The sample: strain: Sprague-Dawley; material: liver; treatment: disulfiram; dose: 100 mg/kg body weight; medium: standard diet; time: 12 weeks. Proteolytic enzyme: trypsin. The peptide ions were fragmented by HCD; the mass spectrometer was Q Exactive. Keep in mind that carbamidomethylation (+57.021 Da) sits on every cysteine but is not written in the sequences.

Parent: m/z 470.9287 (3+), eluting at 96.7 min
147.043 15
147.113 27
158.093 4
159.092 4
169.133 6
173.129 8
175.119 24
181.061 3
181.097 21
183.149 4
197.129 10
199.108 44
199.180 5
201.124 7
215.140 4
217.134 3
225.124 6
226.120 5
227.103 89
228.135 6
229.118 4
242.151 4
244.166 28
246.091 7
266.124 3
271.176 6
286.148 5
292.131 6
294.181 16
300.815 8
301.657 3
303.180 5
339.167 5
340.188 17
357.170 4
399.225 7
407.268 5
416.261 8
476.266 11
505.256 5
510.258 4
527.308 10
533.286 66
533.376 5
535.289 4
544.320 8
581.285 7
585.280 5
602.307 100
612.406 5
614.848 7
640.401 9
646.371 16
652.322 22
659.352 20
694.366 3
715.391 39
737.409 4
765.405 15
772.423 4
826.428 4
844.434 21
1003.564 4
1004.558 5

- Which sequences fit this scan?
  LMHQAALLGGMIR (0.99)

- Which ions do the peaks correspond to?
  y1 +R 175.119; y4 +GMI 476.266; y5 +G 533.286; y6 +L 646.371; b5 581.285; b6 +A 652.322; b7 +L 765.405; y1-NH3 158.093; y2-NH3 271.176; a2 217.134; a7 737.409; int(LGG) 228.135; int(GGM) 246.091